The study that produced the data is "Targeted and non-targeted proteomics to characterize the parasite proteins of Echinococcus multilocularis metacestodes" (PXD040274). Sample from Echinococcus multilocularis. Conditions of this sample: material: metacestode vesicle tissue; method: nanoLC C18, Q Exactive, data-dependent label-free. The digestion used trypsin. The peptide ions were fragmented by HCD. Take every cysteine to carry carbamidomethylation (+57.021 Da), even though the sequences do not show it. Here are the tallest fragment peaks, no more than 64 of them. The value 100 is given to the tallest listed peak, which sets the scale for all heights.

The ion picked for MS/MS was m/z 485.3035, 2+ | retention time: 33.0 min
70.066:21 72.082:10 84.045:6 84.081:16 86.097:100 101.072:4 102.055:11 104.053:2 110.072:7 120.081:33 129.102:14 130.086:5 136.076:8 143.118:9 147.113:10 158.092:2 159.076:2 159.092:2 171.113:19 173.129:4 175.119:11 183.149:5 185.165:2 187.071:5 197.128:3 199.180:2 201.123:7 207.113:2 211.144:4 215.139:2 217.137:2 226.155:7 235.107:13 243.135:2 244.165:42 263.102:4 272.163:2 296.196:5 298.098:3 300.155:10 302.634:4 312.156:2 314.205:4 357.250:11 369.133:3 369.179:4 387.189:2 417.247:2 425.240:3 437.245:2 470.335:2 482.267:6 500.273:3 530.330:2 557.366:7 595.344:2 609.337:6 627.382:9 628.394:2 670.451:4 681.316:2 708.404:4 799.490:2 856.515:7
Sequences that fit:
* LGELSILPK (0.99)
Modifications: none
Chemical formula: C45H80N10O13
Calculated monoisotopic mass: 968.5906 Da
Share of listed intensity explained: 69%
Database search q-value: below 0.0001
Source protein: Lysine--tRNA ligase (A0A068Y2T6)
Protein positions: 168-176
Observed mass: 968.592 Da
Peak identities: 86.097 = imm L/I; 244.165 = y2; 70.066 = imm P; 171.113 = b2; 84.081 = imm K-17; 129.102 = y1-18; 102.055 = imm E; 357.250 = y3; 147.113 = y1; 300.155 = b3; 143.118 = a2; 226.155 = y2-18; 856.515 = y8; 201.123 = internal LS; 557.366 = y5; 84.045 = imm E-18; 130.086 = y1-17; 296.196 = internal LSI-18; 183.149 = internal LP-28; 187.071 = internal GE; 670.451 = y6; 173.129 = internal LS-28; 211.144 = internal LP; 314.205 = internal LSI; 500.273 = b5; 215.139 = internal EL-28; 243.135 = internal EL; 272.163 = a3; 799.490 = y7; 387.189 = internal GELS; 470.335 = y4; 159.076 = internal GE-28; 595.344 = b6-18